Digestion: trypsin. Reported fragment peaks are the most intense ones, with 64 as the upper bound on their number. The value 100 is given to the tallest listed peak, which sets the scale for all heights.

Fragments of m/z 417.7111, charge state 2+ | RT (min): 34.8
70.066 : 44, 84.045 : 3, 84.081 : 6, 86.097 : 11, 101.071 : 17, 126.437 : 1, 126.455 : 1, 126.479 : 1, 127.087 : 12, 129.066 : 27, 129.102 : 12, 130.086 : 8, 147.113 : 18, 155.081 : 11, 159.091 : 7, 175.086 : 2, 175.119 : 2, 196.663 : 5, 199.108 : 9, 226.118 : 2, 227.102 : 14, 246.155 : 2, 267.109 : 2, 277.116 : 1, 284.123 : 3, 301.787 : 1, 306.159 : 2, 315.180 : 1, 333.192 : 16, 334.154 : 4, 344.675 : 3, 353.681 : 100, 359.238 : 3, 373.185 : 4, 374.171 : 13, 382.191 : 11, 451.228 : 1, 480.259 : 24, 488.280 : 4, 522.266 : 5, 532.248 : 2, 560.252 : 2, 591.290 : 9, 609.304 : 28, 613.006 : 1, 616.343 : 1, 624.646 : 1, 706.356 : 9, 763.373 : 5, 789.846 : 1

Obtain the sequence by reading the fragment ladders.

A neutral mass of 833.408 Da follows from the precursor at m/z 417.7111 with charge 2+.

y series from the C-terminal end, starting value H2O + H+ (19.018):
y1 147.113: +128.095 = K
y2 333.192: +186.079 = W
y3 480.259: +147.067 = F
y4 609.304: +129.045 = E
y5 706.356: +97.052 = P
y6 763.373: +57.017 = G
Beyond the last y ion, up to the whole peptide (MH+): 71.04 = A

b series | from N-terminus | start H+ (1.007):
b 129.066: +128.059 = possibly Q, or A + G (order not shown)
b 226.118: +97.052 = P

matched_peptide = AGPEFWK; calculated_mass = 833.407 Da.

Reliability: 99%
Matched peaks: 147.113 y1; 333.192 y2; 480.259 y3; 609.304 y4; 706.356 y5; 353.681 y5^2; 763.373 y6; 382.191 y6^2; 129.066 b2; 226.118 b3; 129.102 y1-H2O; 130.086 y1-NH3; 315.180 y2-H2O; 591.290 y4-H2O; 344.675 y5-H2O^2; 373.185 y6-H2O^2; 101.071 a2; 127.087 int. GP-CO; 155.081 int. GP; 199.108 int. PE-CO; 227.102 int. PE; 277.116 int. EF; 284.123 int. GPE; 306.159 int. FW-CO; 334.154 int. FW; 374.171 int. PEF; 560.252 int. PEFW; 70.066 imm(P); 84.045 imm(E-H2O); 84.081 imm(K-NH3); 159.091 imm(W)
Likely co-fragmented peptide: EHLAAIQELAR [z=3] - 175.119 y1; 246.155 y2; 267.109 b2; 359.238 y3; 451.228 b4; 488.280 y4; 522.266 b5; 616.343 y5